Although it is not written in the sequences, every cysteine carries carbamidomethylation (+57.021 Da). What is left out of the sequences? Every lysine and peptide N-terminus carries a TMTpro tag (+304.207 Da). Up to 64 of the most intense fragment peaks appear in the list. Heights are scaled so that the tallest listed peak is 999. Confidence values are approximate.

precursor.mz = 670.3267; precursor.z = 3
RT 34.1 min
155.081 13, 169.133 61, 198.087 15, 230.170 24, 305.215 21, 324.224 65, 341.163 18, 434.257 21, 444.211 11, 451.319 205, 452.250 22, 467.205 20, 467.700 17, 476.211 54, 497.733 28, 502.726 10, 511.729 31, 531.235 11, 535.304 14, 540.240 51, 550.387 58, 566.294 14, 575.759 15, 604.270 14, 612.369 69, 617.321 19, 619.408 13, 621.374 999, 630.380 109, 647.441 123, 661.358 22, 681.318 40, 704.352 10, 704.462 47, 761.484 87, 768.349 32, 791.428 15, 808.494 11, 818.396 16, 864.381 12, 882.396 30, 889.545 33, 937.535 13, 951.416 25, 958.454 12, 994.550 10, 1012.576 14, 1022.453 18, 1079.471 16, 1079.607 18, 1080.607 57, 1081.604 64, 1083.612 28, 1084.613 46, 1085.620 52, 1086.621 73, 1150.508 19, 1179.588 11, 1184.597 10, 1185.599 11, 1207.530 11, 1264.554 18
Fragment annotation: 451.319 [y1+ +K], 550.387 [y2+ +V], 647.441 [y3+ +P], 324.224 [y3++], 704.462 [y4+ +G], 761.484 [y5+ +G], 889.545 [y7+ +GA], 452.250 [b1+ +M(+15.99)], 566.294 [b2+ +N], 681.318 [b3+ +D], 768.349 [b4+ +S], 882.396 [b5+ +N], 617.321 [b3-CH4SO+], 704.352 [b4-CH4SO+], 818.396 [b5-CH4SO+], 864.381 [b5-H2O+], 951.416 [b6-H3PO4+], 1022.453 [b7-H3PO4+], 1079.471 [b8-H3PO4+], 1150.508 [b9-H3PO4+], 1207.530 [b10-H3PO4+], 1264.554 [b11-H3PO4+], 305.215 [cleaved tag]
Candidate sequences:
1. M(+15.99)NDSNS(+79.97)AGAGGPVK, 0.98
Modifications: oxidation on M1 and phosphorylation on S6 | Chemical formula: C67[13C]14H136N19[15N]4O31PS | Matched intensity: 31% | Backbone bonds with an ion: 11 of 13 | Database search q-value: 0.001 | Organism: Homo sapiens | Observed mass: 2007.958 Da

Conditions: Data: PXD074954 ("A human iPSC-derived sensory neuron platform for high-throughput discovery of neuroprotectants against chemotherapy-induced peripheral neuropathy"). Organism of origin: Homo sapiens. Sample details: run type: fraction series; extract: Fe-NTA phosphopeptide enrichment; fraction: 4. enzyme=trypsin. The instrument in this experiment was Orbitrap Ascend; ions were fragmented by HCD.